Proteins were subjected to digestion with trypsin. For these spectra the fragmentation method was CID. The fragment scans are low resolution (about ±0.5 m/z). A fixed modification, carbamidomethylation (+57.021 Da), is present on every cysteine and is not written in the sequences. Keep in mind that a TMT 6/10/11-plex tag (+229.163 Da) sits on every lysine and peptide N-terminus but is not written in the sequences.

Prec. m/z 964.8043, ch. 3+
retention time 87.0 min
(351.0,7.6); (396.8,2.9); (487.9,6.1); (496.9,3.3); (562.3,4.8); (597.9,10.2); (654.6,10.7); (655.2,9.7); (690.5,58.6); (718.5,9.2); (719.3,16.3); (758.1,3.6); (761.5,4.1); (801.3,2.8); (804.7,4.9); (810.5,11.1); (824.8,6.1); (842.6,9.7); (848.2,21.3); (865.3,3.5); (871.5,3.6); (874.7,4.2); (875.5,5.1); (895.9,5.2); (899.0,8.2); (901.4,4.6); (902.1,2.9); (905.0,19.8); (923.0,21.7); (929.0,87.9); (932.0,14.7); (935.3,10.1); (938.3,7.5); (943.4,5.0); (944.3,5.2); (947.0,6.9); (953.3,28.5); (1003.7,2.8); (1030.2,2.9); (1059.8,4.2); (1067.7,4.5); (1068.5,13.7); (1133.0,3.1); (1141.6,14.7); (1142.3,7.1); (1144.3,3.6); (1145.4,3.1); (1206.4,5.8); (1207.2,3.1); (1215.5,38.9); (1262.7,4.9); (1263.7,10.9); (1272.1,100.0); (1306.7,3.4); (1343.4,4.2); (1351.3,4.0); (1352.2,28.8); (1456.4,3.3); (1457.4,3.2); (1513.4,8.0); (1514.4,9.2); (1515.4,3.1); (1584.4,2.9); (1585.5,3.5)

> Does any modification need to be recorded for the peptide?
No modifications to list.

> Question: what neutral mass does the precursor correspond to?
2891.391 Da, which is the difference m/z − 1.00728 multiplied by 3.

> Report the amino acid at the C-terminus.
Alanine (A)

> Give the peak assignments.
ion	m/z
y3 +CTA	351.0
y10	1144.3
b6++	396.8
b8++ +LS	496.9
b9++ +M	562.3
b10++ +A	597.9
b11++ +N	655.2
b12++ +A	690.5
b13++ +G	719.3
b17++	932.0
b20++ +GSQ	1068.5
b21++ +F	1141.6
b22++ +F	1215.5
b23++ +I	1272.1
b17-H2O++	923.0
b23-H2O++	1262.7
y10 iso1	1145.4

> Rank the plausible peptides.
{"HTGPGILSMANAGPNTNGSQFFICTA": "near certain"}

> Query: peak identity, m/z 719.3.
At m/z 719.3 the ion is b13++, which denotes the first 13 residues (HTGPGILSMANAG), charge 2+.

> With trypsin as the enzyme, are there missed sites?
No.

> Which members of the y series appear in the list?
y3 and y10.

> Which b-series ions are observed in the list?
b6, b8, b9, b10, b11, b12, b13, b17, b20, b21, b22 and b23.